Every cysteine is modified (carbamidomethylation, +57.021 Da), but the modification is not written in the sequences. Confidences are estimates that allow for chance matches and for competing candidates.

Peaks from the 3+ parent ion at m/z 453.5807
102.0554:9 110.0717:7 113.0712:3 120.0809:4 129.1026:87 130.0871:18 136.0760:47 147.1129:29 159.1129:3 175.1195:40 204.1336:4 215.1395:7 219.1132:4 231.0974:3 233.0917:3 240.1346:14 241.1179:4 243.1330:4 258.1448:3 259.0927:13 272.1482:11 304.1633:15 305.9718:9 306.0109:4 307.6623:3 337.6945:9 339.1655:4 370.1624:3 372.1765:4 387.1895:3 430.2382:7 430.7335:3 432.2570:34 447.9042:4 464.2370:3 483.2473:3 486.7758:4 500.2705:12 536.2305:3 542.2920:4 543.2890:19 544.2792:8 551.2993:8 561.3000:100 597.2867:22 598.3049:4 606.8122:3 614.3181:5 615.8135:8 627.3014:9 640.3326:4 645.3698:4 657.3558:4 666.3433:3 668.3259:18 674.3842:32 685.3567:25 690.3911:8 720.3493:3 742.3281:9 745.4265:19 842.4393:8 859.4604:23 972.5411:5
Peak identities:
  175.12 y1
  304.16 y2
  432.26 y3
  561.30 y4
  674.38 y5
  337.69 y5++
  745.43 y6
  859.46 y7
  430.24 y7++
  972.54 y8
  486.78 y8++
  551.30 y9++
  615.81 y10++
  258.14 b2
  387.19 b3
  500.27 b4
  614.32 b5
  307.66 b5++
  685.36 b6
  464.24 b8++
  543.29 y4-H2O
  544.28 y4-NH3
  272.15 y4-H2O++
  657.36 y5-NH3
  842.44 y7-NH3
  542.29 y9-H2O++
  606.81 y10-H2O++
  240.13 b2-H2O
  241.12 b2-NH3
  370.16 b3-NH3
  483.25 b4-NH3
  597.29 b5-NH3
  668.33 b6-NH3
  447.90 p-NH3+++
  215.14 internal-EI-CO
  231.10 internal-EE-CO
  243.13 internal-EI
  259.09 internal-EE
  372.18 internal-EEI
  102.06 imm. E
Best hit: KEEINAIEKER (99%)
Modified residues: none
Molecular formula: C57H99N17O21
Protein match: Phenylalanine--tRNA ligase alpha subunit (pheS, Q189P4)
Residues: 76-86

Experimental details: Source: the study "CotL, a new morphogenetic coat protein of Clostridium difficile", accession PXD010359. The sample was taken from Clostridioides difficile 630. Proteolytic enzyme: trypsin. The mass spectrometer used was Q Exactive HF, with HCD as the fragmentation method.